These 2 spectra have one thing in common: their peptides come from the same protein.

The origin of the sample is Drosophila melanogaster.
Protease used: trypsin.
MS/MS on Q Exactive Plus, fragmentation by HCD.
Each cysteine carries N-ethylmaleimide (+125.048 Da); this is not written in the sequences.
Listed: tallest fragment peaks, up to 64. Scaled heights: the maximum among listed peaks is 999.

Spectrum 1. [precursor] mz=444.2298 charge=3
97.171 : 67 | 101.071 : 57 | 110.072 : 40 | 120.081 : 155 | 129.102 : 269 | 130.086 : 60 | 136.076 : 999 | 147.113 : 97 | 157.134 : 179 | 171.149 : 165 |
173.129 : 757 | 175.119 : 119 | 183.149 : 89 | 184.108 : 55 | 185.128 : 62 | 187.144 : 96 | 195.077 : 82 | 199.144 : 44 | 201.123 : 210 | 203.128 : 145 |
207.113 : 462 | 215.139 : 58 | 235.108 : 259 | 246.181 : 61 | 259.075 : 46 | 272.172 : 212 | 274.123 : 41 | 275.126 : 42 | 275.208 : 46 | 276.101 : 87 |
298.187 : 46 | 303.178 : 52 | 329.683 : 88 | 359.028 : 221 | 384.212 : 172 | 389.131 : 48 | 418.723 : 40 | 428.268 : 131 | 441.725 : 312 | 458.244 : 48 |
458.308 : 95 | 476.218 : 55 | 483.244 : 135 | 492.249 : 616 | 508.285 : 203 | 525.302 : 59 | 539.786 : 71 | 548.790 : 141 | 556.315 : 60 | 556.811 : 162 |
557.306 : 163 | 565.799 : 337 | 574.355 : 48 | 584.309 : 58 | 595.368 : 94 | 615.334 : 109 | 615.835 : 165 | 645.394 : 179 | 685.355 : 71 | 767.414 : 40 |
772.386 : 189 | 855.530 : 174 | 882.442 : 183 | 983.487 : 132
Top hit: YAITN(+0.98)GDHGIIR (secure, 99%)
Peak labels: 175.119 (y1 +R), 458.308 (y4 +GII), 595.368 (y5 +H), 298.187 (y5^2+), 767.414 (y7 +GD), 384.212 (y7^2+), 882.442 (y8 +N(+0.98)), 441.725 (y8^2+), 983.487 (y9 +T), 492.249 (y9^2+), 548.790 (y10^2+ +I), 584.309 (y11^2+ +A), 235.108 (b2 +YA), 483.244 (y9-H2O^2+), 539.786 (y10-H2O^2+), 207.113 (a2), 157.134 (int AI-CO), 185.128 (int AI), 187.144 (int IT-CO), 215.139 (int IT), 389.131 (int TN(+0.98)GD), 110.072 (imm(H)), 136.076 (imm(Y))

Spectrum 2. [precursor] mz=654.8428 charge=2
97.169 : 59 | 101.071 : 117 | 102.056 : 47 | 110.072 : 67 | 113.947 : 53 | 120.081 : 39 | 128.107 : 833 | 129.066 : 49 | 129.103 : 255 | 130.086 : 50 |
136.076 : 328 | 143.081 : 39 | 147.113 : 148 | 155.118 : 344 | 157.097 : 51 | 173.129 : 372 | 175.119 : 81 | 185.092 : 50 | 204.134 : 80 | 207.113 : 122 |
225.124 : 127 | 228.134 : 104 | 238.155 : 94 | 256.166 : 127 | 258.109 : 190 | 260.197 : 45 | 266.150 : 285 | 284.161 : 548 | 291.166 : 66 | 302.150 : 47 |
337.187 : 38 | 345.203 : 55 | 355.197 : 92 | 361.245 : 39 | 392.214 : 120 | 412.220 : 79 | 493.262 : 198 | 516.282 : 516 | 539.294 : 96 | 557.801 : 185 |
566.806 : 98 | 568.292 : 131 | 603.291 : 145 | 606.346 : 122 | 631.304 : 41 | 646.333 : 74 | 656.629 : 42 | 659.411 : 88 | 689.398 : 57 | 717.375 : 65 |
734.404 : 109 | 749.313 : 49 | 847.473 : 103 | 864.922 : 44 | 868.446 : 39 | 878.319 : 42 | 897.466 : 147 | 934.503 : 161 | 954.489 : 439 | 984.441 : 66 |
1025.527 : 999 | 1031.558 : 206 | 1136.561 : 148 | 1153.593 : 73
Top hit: (+42.01)-LQAGYQLTTSGK (probable, 85%)
Peak labels: 147.113 (y1 +K), 204.134 (y2 +G), 291.166 (y3 +S), 392.214 (y4 +T), 493.262 (y5 +T), 606.346 (y6 +L), 734.404 (y7 +Q), 897.466 (y8 +Y), 954.489 (y9 +G), 1025.527 (y10 +A), 1153.593 (y11 +Q), 284.161 (b2 +(+42.01)-LQ), 355.197 (b3 +A), 412.220 (b4 +G), 129.103 (y1-H2O), 130.086 (y1-NH3), 717.375 (y7-NH3), 1136.561 (y11-NH3), 568.292 (y11-H2O^2+), 266.150 (b2-H2O), 337.187 (b3-H2O), 128.107 (a1), 256.166 (a2), 646.333 (precursor-NH3^2+), 129.066 (int AG), 101.071 (imm(Q)), 136.076 (imm(Y))

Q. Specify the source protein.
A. Coatomer subunit alpha (alphaCOP, O77285).

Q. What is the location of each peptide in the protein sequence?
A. YAITNGDHGIIR (550-561), LQAGYQLTTSGK (1020-1031).

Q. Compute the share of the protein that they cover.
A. covered=24; length=1234 residues; coverage=2%